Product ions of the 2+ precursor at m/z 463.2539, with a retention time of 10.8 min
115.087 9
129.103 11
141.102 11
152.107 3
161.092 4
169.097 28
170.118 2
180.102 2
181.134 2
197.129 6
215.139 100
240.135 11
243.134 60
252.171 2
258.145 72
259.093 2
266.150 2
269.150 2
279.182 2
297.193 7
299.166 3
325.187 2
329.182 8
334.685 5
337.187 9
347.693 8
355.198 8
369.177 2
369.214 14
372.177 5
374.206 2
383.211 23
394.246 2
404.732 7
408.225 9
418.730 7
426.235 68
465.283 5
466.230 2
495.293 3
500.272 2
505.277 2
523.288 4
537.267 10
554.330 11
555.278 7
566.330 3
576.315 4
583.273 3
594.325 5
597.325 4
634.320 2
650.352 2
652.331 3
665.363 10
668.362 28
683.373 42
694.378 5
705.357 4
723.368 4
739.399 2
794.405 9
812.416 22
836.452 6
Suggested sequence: LEEKPAPAA
Estimated confidence: near certain, 99%
Mods: none | Chemical formula: C41H68N10O14 | Monoisotopic mass: 924.4916 Da | Intensity explained: 79% | Bonds covered: 8 of 8 | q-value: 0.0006 | From protein: Apolipoprotein A-II (Apoa2, P09813) | Protein positions: 93-101 | Protein's organism: Mus musculus | Neutral mass: 924.493 Da | Residues the ladder does not order: none
Annotation:
internal PA-CO 141.102
y2 161.092
internal PA 169.097
a2 215.139
y3-H2O 240.135
b2 243.134
y3 258.145
internal EE 259.093
internal PAP 266.150
internal KPA 297.193
b5(2+) 299.166
y4 329.182
b6(2+) 334.685
internal PAPA 337.187
internal EKP 355.198
b3 372.177
b7-H2O(2+) 374.206
b7(2+) 383.211
internal KPAP 394.246
b8(2+) 418.730
y5 426.235
b4 500.272
y6 554.330
b5 597.325
b6-H2O 650.352
y7-H2O 665.363
b6 668.362
y7 683.373
y8-H2O 794.405
y8 812.416
b8 836.452

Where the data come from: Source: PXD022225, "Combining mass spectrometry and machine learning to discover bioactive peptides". The origin of the sample is Mus musculus. The peptides were measured without protease digestion. Ions fragmented via HCD.